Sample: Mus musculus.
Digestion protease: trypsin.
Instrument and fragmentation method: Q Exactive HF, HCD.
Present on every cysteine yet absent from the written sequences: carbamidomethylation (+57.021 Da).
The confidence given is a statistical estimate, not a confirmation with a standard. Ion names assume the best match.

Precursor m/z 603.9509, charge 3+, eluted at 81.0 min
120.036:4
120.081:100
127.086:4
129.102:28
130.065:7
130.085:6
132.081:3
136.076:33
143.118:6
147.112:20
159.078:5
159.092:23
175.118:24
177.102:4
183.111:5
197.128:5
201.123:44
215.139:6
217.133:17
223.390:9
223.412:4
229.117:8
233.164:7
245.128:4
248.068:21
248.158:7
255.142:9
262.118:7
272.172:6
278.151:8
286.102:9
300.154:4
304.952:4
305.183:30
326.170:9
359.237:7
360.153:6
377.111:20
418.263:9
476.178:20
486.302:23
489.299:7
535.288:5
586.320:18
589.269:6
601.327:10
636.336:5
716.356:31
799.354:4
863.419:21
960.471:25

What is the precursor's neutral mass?
Computed: 1808.831 Da. Method: (m/z − 1.00728) × 3.

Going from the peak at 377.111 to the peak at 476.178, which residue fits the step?
The peaks are 99.067 apart, matching valine (V) with residue mass 99.068.

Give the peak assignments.
175.12 [y1], 272.17 [y2], 486.30 [y4], 601.33 [y5], 716.36 [y6], 863.42 [y7], 960.47 [y8], 248.07 [b2], 377.11 [b3], 476.18 [b4], 589.27 [b5], 255.14 [y2-NH3], 197.13 [int IT-H2O], 201.12 [int EV-CO], 215.14 [int IT], 217.13 [int PF-CO], 229.12 [int EV], 245.13 [int PF], 262.12 [int FN], 360.15 [int PFD], 120.08 [F immonium]

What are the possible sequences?
SCEVLFNPFDDITPR [99%]

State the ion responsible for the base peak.
m/z 120.081 is identified as F immonium, representing the immonium ion of phenylalanine.

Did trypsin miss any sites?
It has none.

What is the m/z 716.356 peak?
You are looking at y6 at m/z 716.356, which corresponds to the last 6 residues (DDITPR), charge 1+.

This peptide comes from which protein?
Spliceosome-associated protein CWC27 homolog (Cwc27, Q3TKY6), residues 163 to 177.